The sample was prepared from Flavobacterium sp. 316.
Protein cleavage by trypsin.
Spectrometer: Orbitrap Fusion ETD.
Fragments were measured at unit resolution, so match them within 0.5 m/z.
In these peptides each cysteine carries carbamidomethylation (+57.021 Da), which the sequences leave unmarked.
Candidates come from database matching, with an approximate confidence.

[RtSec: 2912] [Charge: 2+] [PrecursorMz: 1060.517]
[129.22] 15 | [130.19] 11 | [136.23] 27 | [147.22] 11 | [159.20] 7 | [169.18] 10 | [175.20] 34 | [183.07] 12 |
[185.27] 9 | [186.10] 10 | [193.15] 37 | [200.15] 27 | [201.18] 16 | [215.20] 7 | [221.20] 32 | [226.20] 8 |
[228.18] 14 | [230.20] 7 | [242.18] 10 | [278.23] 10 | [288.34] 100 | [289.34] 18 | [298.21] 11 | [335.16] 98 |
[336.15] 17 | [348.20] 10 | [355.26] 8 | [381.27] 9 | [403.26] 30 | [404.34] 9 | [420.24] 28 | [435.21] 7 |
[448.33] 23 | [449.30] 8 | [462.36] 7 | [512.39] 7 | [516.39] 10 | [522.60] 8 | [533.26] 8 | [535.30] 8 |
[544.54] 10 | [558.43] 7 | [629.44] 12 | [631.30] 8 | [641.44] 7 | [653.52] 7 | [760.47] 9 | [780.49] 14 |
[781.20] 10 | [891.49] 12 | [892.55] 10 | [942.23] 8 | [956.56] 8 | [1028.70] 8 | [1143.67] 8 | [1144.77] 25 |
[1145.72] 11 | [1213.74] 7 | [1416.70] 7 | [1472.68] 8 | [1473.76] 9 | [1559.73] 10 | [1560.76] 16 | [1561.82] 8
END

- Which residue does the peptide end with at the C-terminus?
  Arginine, symbol R.

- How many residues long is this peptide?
  The peptide has 19 residues.

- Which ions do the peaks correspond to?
  m/z 136.23: imm. Y
m/z 175.20: y1
m/z 193.15: a2
m/z 221.20: b2
m/z 288.34: y2
m/z 335.16: b3
m/z 403.26: y3
m/z 404.34: y3 iso1
m/z 420.24: a4
m/z 448.33: b4
m/z 449.30: b4 iso1
m/z 516.39: y4
m/z 533.26: a5
m/z 629.44: y5
m/z 631.30: b6-NH3
m/z 760.47: y6
m/z 780.49: y14++
m/z 891.49: y7
m/z 1028.70: y8
m/z 1472.68: y13
m/z 1473.76: b14-H2O
m/z 1559.73: y14

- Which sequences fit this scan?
  GYNIISGGTDNHMMLIDLR (0.99)

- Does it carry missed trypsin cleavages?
  No missed cleavages.

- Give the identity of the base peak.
  m/z 288.34 is identified as y2, representing the last 2 residues (LR), charge 1+.

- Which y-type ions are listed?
  y1, y2, y3, y4, y5, y6, y7, y8, y13 and y14.

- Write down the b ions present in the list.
  b2, b3 and b4.